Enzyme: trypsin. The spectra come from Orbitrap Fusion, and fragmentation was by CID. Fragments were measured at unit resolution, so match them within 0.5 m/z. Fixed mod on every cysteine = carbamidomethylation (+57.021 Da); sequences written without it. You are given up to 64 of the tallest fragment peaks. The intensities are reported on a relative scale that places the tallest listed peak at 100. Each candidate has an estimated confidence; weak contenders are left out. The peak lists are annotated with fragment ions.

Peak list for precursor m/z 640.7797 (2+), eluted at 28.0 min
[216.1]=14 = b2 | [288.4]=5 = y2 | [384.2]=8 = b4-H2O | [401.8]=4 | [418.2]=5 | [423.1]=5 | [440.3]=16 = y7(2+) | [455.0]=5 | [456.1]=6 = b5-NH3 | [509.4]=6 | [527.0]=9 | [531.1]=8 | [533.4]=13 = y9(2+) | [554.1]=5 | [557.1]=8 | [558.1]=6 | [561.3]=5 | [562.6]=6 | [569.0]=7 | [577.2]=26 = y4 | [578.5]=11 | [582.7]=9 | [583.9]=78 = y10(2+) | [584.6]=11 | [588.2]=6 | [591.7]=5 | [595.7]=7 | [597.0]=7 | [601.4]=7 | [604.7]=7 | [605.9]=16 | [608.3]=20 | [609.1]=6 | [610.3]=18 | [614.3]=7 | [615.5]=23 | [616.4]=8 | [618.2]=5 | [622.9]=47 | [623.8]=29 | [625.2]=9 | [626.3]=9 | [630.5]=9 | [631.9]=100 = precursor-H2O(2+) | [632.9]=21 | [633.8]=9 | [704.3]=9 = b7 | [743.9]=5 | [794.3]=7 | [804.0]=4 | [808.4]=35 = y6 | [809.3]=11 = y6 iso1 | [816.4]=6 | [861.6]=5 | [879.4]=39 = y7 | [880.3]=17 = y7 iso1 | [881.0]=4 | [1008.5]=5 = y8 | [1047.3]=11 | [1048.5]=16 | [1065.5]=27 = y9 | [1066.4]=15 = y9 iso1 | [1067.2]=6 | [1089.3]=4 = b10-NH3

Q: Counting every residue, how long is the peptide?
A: It has 11 residues.

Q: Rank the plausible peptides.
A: NTGEACACELR
Posterior probability: 99%